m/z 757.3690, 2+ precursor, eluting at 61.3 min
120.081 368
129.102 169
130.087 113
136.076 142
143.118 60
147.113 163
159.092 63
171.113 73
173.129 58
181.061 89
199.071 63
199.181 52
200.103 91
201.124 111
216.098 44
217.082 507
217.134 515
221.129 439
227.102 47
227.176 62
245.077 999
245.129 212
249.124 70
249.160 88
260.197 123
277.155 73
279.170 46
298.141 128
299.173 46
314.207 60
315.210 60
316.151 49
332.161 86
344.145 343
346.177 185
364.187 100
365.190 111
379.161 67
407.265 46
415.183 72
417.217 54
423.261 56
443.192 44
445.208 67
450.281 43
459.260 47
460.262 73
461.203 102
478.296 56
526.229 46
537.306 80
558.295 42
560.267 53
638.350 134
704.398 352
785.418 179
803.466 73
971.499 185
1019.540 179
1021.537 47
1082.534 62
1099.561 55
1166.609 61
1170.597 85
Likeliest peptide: DEVAQWFTNYLK - 99%
Mods: none; Share of listed intensity explained: 60%; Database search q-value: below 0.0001; Organism: Mus musculus; Order taken from the database: D1-E2
Annotated peaks:
147.11: y1
260.20: y2
423.26: y3
537.31: y4
638.35: y5
785.42: y6
971.50: y7
1099.56: y8
1170.60: y9
245.08: b2
344.15: b3
415.18: b4
129.10: y1-H2O
130.09: y1-NH3
1082.53: y8-NH3
217.08: a2
316.15: a3
143.12: internal VA-CO
171.11: internal VA
200.10: internal AQ
216.10: internal TN
221.13: internal FT-CO
249.12: internal FT
249.16: internal YL-CO
277.16: internal YL
299.17: internal VAQ
379.16: internal TNY
526.23: internal FTNY
120.08: Imm-F
136.08: Imm-Y
159.09: Imm-W

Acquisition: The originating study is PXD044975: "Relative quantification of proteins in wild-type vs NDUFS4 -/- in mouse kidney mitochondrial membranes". The sample is from Mus musculus. The sample: material: kidney mitochondrial membranes; genotype: wild type; health: healthy; time: age 4-5 weeks. Enzymatic digestion was performed using trypsin. MS instrument: Q Exactive HF | fragmentation: HCD.